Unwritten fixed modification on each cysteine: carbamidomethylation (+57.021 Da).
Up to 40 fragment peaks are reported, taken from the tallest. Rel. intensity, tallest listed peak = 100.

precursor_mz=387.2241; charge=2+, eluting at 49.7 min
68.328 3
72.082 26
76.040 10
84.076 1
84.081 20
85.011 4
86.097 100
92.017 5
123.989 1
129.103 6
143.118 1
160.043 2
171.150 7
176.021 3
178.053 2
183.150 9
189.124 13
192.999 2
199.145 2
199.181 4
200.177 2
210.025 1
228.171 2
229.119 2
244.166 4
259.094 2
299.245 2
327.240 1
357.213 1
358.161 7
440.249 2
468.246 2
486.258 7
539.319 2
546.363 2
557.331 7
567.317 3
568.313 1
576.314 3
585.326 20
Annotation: y1 = 76.040; y2 = 189.124; b2 = 228.171; b3 = 357.213; b4 = 486.258; b5 = 585.326; b4-18 = 468.246; b5-18 = 567.317; a2 = 200.177; a5 = 557.331; int. VE = 229.119; int. EE = 259.094; int. VEE = 358.161; immonium V = 72.082; immonium K-17 = 84.081; immonium L/I = 86.097
Candidates, best first:
- KVEEVLG 0.99
Modifications: none | Mass error: +0.7 ppm | Cleavages seen: 5 of 6 | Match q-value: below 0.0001 | Protein: Large ribosomal subunit protein uL4 (rplD, P61058) | Residues: 201-207 | Organism: Staphylococcus aureus | Residues the ladder does not order: K1-V2

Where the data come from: Sample organism: Staphylococcus aureus. Conditions of this sample: material: cytoplasmic proteins; method: label-free nanoLC-MS/MS. Digestion: trypsin.